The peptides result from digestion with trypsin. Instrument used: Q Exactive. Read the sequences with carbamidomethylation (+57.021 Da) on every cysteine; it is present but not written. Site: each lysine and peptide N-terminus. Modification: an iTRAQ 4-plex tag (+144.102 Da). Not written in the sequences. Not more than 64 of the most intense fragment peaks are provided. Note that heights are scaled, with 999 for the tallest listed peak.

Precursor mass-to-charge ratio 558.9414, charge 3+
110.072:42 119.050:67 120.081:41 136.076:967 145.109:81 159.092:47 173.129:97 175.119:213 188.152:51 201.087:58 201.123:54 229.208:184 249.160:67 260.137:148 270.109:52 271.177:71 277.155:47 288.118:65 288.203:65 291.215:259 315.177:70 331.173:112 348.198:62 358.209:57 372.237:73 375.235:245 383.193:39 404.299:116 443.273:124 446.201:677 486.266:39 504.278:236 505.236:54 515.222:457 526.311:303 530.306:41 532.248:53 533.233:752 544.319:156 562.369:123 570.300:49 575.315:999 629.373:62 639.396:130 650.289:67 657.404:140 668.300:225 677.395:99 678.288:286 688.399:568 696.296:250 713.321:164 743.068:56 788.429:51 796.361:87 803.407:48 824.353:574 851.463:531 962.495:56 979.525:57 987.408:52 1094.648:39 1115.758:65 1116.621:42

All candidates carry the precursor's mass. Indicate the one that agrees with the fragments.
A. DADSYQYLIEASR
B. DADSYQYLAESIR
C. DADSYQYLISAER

Candidate B.

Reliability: 99%
Ions assigned: immonium Y = 136.08, cleaved tag = 145.11, internal-SI-CO = 173.13, y(1) = 175.12, internal-AE = 201.09, internal-SI = 201.12, internal-YL-CO = 249.16, b(1) = 260.14, internal-AES-H2O = 270.11, y(2)-NH3 = 271.18, internal-YL = 277.16, internal-AES = 288.12, y(2) = 288.20, b(2) = 331.17, y(3)-NH3 = 358.21, y(3) = 375.24, b(3) = 446.20, y(4)-H2O = 486.27, y(4) = 504.28, a(4) = 505.24, b(4)-H2O = 515.22, b(4) = 533.23, y(5) = 575.32, a(5) = 668.30, b(5)-H2O = 678.29, y(6) = 688.40, b(5) = 696.30, a(6) = 796.36, b(6) = 824.35, y(7) = 851.46, y(8)-NH3 = 962.50, y(8) = 979.53